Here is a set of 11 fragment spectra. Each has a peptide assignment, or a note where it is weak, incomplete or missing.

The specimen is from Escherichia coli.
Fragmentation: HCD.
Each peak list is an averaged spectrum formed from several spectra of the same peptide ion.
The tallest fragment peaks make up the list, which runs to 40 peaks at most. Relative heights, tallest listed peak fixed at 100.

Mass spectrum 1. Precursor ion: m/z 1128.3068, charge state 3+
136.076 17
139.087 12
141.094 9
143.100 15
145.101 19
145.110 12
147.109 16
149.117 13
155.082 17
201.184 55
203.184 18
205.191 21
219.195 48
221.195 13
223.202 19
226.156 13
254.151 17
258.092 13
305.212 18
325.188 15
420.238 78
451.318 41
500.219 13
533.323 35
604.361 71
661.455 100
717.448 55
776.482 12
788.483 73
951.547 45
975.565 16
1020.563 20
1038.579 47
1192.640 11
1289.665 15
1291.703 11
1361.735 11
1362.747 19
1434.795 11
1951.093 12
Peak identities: imm Y (136.076) | int. PG (155.082) | int. PGV (254.151) | int. PC(cam) (258.092) | cleaved tag (305.212) | int. PGVA (325.188) | b1 (420.238) | y1 (451.318) | int. PC(cam)LE (500.219) | b2 (533.323) | b3 (604.361) | y3 (661.455) | b4 (717.448) | y4 (776.482) | b5 (788.483) | b6 (951.547) | y11++ (975.565) | b7-H2O (1020.563) | b7 (1038.579) | b9 (1192.640) | b10 (1291.703) | b20++ (1361.735) | b11 (1362.747)
Likeliest peptide: (itraq8)-DLALAYSPGVAAPC(cam)LEIEK(itraq8)DPLK(itraq8)
Confidence in the match: 99%
Backbone bonds with an ion: 14 of 22
Order not fixed by the main ion series: P8-G9, P13-K19, P21-L22

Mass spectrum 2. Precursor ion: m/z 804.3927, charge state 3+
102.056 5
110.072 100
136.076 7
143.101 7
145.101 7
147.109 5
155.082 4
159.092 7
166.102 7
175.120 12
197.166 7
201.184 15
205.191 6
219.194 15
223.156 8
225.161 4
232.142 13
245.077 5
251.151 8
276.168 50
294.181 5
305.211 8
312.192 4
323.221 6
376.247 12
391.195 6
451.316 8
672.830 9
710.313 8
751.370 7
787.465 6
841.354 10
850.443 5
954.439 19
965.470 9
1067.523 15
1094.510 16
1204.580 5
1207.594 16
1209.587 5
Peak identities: imm E (102.056) | imm H (110.072) | y1 (175.120) | int. LH-CO (223.156) | int. DE (245.077) | int. LH (251.151) | y2 (276.168) | cleaved tag (305.211) | b1 (376.247) | y3 (391.195) | b9++ (672.830) | y6 (710.313) | b4 (751.370) | y7 (841.354) | b5 (850.443) | y8 (954.439) | b6 (965.470) | y9 (1067.523) | b7 (1094.510) | y10 (1204.580) | b8 (1207.594)
Likeliest peptide: (itraq8)-AC(cam)SQVDELHIIMGFDDTR
Confidence in the match: 99%
Backbone bonds with an ion: 13 of 17
Order not fixed by the main ion series: C2-Q4, G13-D15

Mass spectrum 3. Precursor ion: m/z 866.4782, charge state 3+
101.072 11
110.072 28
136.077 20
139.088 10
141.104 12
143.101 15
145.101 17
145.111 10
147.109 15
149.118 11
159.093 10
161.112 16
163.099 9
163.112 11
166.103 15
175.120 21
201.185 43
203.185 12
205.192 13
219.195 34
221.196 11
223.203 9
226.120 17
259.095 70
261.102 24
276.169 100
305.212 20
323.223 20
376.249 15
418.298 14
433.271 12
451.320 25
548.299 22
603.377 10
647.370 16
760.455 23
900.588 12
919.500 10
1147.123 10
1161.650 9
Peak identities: imm Q (101.072) | y1 (175.120) | y2 (276.169) | cleaved tag (305.212) | b1 (376.249) | b2 (433.271) | b3 (548.299) | b4 (647.370) | b5 (760.455) | y16++ (919.500) | b19++ (1161.650)
Likeliest peptide: (itraq8)-AGDVIPQVVNVVLSERPEDTR
Confidence in the match: 90%
Backbone bonds with an ion: 7 of 20
Order not fixed by the main ion series: P6-D19

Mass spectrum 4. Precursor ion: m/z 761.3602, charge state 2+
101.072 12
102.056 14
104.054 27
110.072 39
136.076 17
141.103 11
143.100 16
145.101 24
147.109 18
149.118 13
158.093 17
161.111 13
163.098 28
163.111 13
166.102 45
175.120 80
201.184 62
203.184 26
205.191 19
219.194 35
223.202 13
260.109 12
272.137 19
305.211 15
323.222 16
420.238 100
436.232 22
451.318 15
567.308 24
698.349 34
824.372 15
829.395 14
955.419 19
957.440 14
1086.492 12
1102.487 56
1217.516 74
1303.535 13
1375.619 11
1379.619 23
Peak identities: imm Q (101.072) | imm E (102.056) | imm M (104.054) | y1-NH3 (158.093) | y1 (175.120) | int. MQ (260.109) | y2-NH3 (272.137) | cleaved tag (305.211) | b1 (420.238) | y3 (436.232) | b2 (567.308) | b3 (698.349) | y6 (824.372) | b4 (829.395) | y7 (955.419) | b5 (957.440) | b6 (1086.492) | y8 (1102.487)
Likeliest peptide: (itraq8)-DFMMQEFNR
Confidence in the match: 99%
Backbone bonds with an ion: 7 of 8
Order not fixed by the main ion series: F7-N8

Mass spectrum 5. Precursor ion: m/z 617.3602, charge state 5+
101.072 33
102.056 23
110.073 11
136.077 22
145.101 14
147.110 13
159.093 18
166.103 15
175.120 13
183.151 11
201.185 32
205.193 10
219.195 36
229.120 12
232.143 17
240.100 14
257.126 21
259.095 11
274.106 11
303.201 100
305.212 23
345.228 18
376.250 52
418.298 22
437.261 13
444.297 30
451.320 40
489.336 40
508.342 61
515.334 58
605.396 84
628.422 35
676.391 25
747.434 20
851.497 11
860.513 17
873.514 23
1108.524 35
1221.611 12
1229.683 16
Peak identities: imm Q (101.072) | imm E (102.056) | int. SGE (274.106) | y3++ (303.201) | cleaved tag (305.212) | b1 (376.250) | y1 (451.320) | b2 (489.336) | y2 (508.342) | y3 (605.396) | b5 (873.514) | b8 (1229.683)
Likeliest peptide: (itraq8)-AIQQQIENPLAQQILSGELVPGK(itraq8)
Confidence in the match: 90%
Backbone bonds with an ion: 7 of 22
Order not fixed by the main ion series: I6-N8, P9-V20

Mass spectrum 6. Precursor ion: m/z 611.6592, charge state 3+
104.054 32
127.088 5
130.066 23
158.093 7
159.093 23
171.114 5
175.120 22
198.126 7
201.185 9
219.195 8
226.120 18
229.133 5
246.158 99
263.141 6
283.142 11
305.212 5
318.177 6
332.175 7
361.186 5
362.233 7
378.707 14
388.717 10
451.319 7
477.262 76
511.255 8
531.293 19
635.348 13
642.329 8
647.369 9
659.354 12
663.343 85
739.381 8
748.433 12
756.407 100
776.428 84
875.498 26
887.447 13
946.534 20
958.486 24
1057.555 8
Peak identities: imm M (104.054) | y1-NH3 (158.093) | imm W (159.093) | int. VA (171.114) | y1 (175.120) | int. PQ-CO (198.126) | int. PQ (226.120) | y2-NH3 (229.133) | y2 (246.158) | int. PQG (283.142) | cleaved tag (305.212) | y3 (361.186) | b1 (362.233) | y7++ (378.707) | b2 (477.262) | int. PQGLD (511.255) | y5 (531.293) | a3 (635.348) | y6-NH3 (642.329) | y6 (659.354) | b3 (663.343) | y7-NH3 (739.381) | a4 (748.433) | y7 (756.407) | b4 (776.428) | b5 (875.498) | y8 (887.447) | b6 (946.534) | y9 (958.486) | y10 (1057.555)
Likeliest peptide: (itraq8)-GDWLVAMPQGLDAR
Confidence in the match: 99%
Backbone bonds with an ion: 12 of 13
Order not fixed by the main ion series: G10-L11

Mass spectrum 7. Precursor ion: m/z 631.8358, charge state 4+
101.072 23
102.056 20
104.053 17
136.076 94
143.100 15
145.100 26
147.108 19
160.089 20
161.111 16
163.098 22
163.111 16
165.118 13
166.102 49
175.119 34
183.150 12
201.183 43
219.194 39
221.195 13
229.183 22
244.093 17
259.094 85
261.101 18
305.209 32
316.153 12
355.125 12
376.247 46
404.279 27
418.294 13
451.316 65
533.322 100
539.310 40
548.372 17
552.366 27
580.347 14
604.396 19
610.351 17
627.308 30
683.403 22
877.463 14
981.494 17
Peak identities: imm Q (101.072) | imm E (102.056) | imm M (104.053) | imm Y (136.076) | int. GAD (244.093) | cleaved tag (305.209) | b1 (376.247) | y1 (451.316) | b2 (539.310) | y2 (552.366) | b3 (610.351) | y3 (683.403) | b7 (981.494)
Likeliest peptide: (itraq8)-AYAQGADYLEQDLVMTK(itraq8)
Confidence in the match: 90%
Backbone bonds with an ion: 7 of 16
Order not fixed by the main ion series: Q4-D7, Y8-V14

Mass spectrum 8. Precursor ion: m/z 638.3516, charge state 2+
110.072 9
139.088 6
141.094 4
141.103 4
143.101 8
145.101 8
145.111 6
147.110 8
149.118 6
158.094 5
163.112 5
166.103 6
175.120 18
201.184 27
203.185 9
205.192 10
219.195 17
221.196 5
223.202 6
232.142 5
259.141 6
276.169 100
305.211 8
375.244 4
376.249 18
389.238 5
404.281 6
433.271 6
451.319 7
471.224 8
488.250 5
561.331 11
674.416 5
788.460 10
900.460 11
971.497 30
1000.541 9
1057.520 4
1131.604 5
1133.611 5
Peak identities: y1-NH3 (158.094) | y1 (175.120) | y2-NH3 (259.141) | y2 (276.169) | cleaved tag (305.211) | b1 (376.249) | b2 (433.271) | y4-NH3 (471.224) | y4 (488.250) | b3 (561.331) | b4 (674.416) | b5 (788.460) | y8 (900.460) | b7 (1000.541)
Likeliest peptide: (itraq8)-AGQLNPDTR
Confidence in the match: 99%
Backbone bonds with an ion: 7 of 8
Order not fixed by the main ion series: P6-D7

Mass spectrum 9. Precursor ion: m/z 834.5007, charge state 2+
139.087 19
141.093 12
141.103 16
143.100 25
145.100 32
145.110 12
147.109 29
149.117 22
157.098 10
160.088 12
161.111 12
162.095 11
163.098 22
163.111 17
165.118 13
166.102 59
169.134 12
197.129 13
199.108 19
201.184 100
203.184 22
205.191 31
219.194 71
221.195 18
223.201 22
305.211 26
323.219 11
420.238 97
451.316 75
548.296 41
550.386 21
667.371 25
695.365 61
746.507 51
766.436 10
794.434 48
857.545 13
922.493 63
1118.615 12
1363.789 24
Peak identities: int. PV-CO (169.134) | int. PV (197.129) | cleaved tag (305.211) | b1 (420.238) | y1 (451.316) | b2 (548.296) | y2 (550.386) | a3 (667.371) | b3 (695.365) | y4 (746.507) | a4 (766.436) | b4 (794.434) | y5-NH3 (857.545) | b5 (922.493) | b7 (1118.615)
Likeliest peptide: (itraq8)-DQFVQPVVK(itraq8)
Confidence in the match: 99%
Backbone bonds with an ion: 7 of 8
Order not fixed by the main ion series: P6-V7

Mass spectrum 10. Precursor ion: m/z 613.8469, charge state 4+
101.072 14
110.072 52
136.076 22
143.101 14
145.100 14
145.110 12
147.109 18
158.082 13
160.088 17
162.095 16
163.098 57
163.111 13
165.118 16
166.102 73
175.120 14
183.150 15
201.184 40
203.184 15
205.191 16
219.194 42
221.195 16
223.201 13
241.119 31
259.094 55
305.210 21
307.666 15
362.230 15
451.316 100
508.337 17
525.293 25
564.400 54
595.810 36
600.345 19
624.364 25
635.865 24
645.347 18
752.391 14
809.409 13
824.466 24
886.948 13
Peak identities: imm H (110.072) | imm Y (136.076) | cleaved tag (305.210) | b1 (362.230) | y1 (451.316) | b2 (525.293) | y2 (564.400) | b8++ (595.810) | b3 (624.364) | b9++ (645.347) | b11++ (752.391) | b12++ (809.409) | b5 (824.466) | b14-NH3++ (886.948)
Likeliest peptide: (itraq8)-GYVVTN(deam)NHVVDNATVIK(itraq8)
Confidence in the match: 60%
Could also be: (itraq8)-GYVVTNN(deam)HVVDNATVIK(itraq8) (confidence 40%)
Too few site-determining ions to place the modification firmly.

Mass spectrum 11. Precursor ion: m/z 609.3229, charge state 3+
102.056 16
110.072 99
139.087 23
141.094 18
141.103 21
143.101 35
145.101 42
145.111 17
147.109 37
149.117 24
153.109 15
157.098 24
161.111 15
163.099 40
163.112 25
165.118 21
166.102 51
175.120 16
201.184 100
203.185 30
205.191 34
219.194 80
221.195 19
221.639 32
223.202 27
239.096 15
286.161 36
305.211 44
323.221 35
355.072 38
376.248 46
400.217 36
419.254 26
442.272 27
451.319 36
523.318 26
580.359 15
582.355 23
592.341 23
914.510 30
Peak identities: imm E (102.056) | imm H (110.072) | b1++ (221.639) | b2++ (286.161) | cleaved tag (305.211) | b4++ (400.217) | b1 (442.272) | y2 (580.359)
Likeliest peptide: (itraq8)-HELDANDFK(itraq8)E
Confidence in the match: 90%
Backbone bonds with an ion: 4 of 9
Order not fixed by the main ion series: L3-D4, A5-F8, K9-E10